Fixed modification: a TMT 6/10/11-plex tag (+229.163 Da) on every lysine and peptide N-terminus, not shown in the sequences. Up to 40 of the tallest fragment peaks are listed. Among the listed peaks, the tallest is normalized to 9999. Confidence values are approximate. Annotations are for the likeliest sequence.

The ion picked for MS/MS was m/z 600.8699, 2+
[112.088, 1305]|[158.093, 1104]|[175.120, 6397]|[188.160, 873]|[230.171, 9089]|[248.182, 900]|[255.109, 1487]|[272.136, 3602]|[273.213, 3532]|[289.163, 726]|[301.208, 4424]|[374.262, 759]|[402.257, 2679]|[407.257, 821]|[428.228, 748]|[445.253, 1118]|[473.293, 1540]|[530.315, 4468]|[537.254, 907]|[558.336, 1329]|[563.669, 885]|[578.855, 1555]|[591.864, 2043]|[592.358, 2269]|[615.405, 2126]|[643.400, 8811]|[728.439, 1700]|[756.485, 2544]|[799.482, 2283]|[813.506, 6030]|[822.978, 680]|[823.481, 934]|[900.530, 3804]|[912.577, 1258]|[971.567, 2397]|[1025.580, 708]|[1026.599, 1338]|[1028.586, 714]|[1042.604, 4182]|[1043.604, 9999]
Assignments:
175.120,y(1) +R
289.163,y(2) +N
445.253,y(4) +GV
558.336,y(5) +I
728.439,y(7) +GI
799.482,y(8) +A
900.530,y(9) +T
301.208,b(1) +A
402.257,b(2) +T
473.293,b(3) +A
530.315,b(4) +G
643.400,b(5) +I
756.485,b(6) +I
813.506,b(7) +G
912.577,b(8) +V
158.093,y(1)-NH3
272.136,y(2)-NH3
428.228,y(4)-NH3
273.213,a(1)
374.262,a(2)
615.405,a(5)
591.864,prec-H2O 2+
592.358,prec-NH3 2+
112.088,imm R-NH3
230.171,intact tag
Proposed peptides:
- ATAGIIGVNR, high
PTMs: only the fixed ones
Formula: C49[13C]4H94N15[15N]O15
Theoretical neutral mass: 1199.7189 Da
Error: +5.3 ppm
Explained intensity: 73%
Bond coverage: 9 of 9
Protein: Clathrin heavy chain 1 (CLTC, Q00610)
Species: Homo sapiens
Termini: one end was not made by the enzyme
Stretches of unproven order: none

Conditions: The sample analysed here came from Homo sapiens. Conditions of this sample: strain: SK-MEL-28; material: cultured cells; extract: MHC class I immunoprecipitated peptides. Cleavage enzyme: trypsin. Acquisition: HCD on Q Exactive HF.